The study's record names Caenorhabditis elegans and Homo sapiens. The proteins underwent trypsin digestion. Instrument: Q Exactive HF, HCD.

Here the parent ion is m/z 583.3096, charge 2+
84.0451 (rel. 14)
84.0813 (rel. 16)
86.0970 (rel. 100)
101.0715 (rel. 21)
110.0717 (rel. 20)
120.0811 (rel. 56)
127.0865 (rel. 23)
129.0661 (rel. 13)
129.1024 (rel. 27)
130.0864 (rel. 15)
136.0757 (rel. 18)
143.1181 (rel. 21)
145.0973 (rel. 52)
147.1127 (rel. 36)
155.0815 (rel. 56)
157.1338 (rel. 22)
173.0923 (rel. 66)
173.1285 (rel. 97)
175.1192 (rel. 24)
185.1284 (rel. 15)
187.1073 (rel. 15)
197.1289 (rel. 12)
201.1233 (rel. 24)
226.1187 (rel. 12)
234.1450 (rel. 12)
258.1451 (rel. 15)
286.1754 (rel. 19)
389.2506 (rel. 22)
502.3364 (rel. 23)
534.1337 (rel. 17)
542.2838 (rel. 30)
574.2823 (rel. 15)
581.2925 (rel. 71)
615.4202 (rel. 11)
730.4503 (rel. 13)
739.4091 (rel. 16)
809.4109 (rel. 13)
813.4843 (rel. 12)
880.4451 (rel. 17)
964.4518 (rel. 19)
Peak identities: 147.11 = y1 +K, 234.15 = y2 +S, 581.29 = y5 +PSY, 809.41 = y7 +LD, 880.45 = y8 +A, 173.09 = b2 +TA, 286.18 = b3 +L, 129.10 = y1-H2O, 130.09 = y1-NH3, 155.08 = b2-H2O, 145.10 = a2, 157.13 = AL-CO internal, 185.13 = AL internal, 84.08 = imm K-NH3, 86.10 = imm L/I, 136.08 = imm Y
What it could be:
* TALALDPSYSK, 99%
Molecular formula: C52H84N12O18
Error: +1.7 ppm
Share of listed intensity explained: 50%
Backbone bonds with an ion: 6 of 10
From protein: SGTA homodimerisation domain-containing protein (sgt-1, Q21746)
Protein's organism: Caenorhabditis elegans
Precursor neutral mass: 1164.605 Da
Probably co-isolated: QC[+57.0215]M[+15.9949]DIITIR [z=2] - 175.12 = y1, 389.25 = y3, 502.34 = y4, 615.42 = y5, 730.45 = y6